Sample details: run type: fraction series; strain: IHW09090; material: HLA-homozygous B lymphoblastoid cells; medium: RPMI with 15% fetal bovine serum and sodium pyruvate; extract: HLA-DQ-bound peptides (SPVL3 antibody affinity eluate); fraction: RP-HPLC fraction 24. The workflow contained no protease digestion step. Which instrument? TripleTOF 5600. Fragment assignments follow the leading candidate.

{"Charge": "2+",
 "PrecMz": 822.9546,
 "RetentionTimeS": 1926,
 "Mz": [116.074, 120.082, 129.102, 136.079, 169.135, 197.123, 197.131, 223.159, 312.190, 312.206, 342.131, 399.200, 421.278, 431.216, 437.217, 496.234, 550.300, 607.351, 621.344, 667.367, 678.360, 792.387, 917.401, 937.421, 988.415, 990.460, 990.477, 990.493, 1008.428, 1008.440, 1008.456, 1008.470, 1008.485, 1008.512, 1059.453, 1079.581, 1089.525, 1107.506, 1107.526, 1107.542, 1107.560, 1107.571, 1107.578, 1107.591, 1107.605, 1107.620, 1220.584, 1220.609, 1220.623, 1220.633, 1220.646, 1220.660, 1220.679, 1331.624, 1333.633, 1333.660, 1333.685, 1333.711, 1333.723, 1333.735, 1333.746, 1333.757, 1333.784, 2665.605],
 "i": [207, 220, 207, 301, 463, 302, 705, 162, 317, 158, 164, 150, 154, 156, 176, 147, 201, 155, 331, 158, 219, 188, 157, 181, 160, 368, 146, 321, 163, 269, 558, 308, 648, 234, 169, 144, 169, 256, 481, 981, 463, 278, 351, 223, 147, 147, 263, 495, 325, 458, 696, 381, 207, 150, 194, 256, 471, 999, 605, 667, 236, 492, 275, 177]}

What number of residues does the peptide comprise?
Peptide length = 16 residues.

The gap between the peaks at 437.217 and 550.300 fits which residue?
The gap amounts to 113.083; the matching residue is leucine or isoleucine (L/I) at residue mass 113.084.

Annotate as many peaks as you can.
- 223.159: a2+
- 312.190: y3+
- 431.216: b9-H2O++
- 437.217: b4+
- 496.234: b10-NH3++
- 550.300: b5+
- 621.344: b6+
- 667.367: b13++
- 678.360: b7+
- 792.387: b8+
- 990.460: b10-H2O+
- 1008.470: b10+
- 1089.525: b11-H2O+
- 1107.542: b11+
- 1220.623: b12+
- 1333.711: b13+

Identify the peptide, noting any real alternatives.
HIADLAGNSEVILPVP
ID confidence: 99%
Not ruled out: -

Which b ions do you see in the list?
b4, b5, b6, b7, b8, b10, b11, b12 and b13.

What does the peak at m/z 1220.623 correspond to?
m/z 1220.623 represents b12+, namely the first 12 residues (HIADLAGNSEVI), charge 1+.

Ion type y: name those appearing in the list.
y3.